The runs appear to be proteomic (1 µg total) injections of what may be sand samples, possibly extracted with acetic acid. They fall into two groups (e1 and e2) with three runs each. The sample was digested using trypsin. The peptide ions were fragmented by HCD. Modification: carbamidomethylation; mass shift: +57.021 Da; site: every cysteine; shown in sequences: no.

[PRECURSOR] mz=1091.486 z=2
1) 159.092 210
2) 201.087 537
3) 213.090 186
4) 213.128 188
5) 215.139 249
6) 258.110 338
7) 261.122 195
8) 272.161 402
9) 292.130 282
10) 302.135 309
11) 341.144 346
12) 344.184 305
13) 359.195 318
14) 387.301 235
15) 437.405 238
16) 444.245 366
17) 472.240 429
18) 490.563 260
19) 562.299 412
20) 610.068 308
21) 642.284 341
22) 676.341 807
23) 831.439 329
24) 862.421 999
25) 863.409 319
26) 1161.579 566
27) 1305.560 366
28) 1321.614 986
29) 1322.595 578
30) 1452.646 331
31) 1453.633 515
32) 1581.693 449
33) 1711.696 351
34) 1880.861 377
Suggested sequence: AETGLEEMCADLWNWQTK
Certainty: very high, 99%
Modified residues: only the fixed ones
Chemical formula: C94H140N24O32S2
Calculated monoisotopic mass: 2180.9507 Da
Intensity explained: 56%
Bond coverage: 10 of 17
Residues the ladder does not order: A1-E2, G4-L5, A10-L12, W15-K18
Fragment matches: 159.092 (W immonium); 201.087 (b2); 272.161 (TGL internal); 302.135 (b3); 341.144 (b4-H2O); 359.195 (y3-NH3); 444.245 (a5); 472.240 (b5); 562.299 (y4); 676.341 (y5); 862.421 (y6); 1161.579 (y9); 1321.614 (y10); 1452.646 (y11); 1581.693 (y12)